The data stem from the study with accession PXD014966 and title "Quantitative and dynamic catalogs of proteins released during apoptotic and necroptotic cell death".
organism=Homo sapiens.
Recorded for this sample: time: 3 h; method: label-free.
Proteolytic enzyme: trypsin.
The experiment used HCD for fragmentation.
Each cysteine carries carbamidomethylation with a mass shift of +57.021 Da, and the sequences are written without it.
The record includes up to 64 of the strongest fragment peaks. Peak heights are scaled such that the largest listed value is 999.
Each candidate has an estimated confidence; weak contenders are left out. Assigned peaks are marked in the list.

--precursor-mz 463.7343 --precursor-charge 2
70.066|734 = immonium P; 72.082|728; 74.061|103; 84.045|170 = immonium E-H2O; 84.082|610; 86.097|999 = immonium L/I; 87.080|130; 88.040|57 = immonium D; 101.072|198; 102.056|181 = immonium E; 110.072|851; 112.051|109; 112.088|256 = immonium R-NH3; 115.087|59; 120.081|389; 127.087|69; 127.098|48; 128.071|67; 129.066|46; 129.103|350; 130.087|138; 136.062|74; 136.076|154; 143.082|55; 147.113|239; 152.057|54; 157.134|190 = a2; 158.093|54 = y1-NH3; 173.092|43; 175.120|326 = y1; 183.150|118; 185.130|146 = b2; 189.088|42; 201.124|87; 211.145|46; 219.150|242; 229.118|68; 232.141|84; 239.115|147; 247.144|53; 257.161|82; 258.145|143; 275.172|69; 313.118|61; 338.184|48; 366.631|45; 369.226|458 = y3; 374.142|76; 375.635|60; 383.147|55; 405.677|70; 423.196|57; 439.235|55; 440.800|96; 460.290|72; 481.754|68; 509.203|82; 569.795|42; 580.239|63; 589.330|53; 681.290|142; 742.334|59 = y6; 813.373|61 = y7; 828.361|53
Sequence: IAEEDPPR
Match confidence: 90%
Modifications: none; Formula: C39H63N11O15; Calculated monoisotopic mass: 925.4505 Da; Matched intensity: 35%; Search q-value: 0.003; Protein: SH3 domain-binding protein 2 (SH3BP2, P78314); Order taken from the database: E3-D5
Probable second peptide in the scan: VFTASCDK, 2+, precursor 464.22. Ions: 147.11 y1, 247.14 b2, 509.20 y4, 580.24 y5, 681.29 y6, 828.36 y7